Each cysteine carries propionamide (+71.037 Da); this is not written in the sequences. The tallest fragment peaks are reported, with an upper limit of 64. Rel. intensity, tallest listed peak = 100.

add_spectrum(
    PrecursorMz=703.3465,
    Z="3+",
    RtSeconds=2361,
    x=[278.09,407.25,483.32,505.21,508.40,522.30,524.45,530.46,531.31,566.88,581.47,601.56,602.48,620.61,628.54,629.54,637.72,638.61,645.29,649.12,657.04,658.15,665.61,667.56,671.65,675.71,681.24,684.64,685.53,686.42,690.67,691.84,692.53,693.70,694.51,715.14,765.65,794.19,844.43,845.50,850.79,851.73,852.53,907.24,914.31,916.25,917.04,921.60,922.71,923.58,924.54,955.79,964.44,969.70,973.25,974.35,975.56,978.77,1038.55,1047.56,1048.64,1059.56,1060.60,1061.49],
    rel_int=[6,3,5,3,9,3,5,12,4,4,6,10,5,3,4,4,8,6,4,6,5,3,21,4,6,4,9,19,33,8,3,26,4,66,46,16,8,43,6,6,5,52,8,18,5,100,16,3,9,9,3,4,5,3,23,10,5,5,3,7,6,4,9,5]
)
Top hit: YNEDGTVQSVTPNREGITK 0.99
Chemical formula: C88H142N26O34 | Theoretical neutral mass: 2107.0182 Da | Share of listed intensity explained: 41% | Protein match: Radical SAM-superfamily protein (CD630_11580, Q18B18) | Organism: Clostridioides difficile | Precursor neutral mass: 2107.018 Da | Order not shown by the fragments: S9-V10, T11-K19
Interpreted peaks:
* 916.25 = y17++
* 851.73 = y16++
* 794.19 = y15++
* 973.25 = y18++
* 665.61 = y12++
* 907.24 = b8 or y17-H2O++
* 715.14 = y13++
* 601.56 = y11++
* 508.40 = y9++
* 765.65 = y14++
* 278.09 = b2
* 522.30 = b4
* 407.25 = b3

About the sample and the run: The sample originates from Clostridioides difficile 630. Experimental condition: strain: 630Δerm; material: cells; extract: cytosolic protein fraction; medium: brain heart infusion (BHI) complex medium; time: late exponential phase; internal standard: 15N-labelled cells grown on 15N-CDCM. Proteins were cut into peptides with trypsin. MS2 spectra: CID, acquired on LTQ Orbitrap Velos. MS2 resolution: low (0.5 m/z tolerance).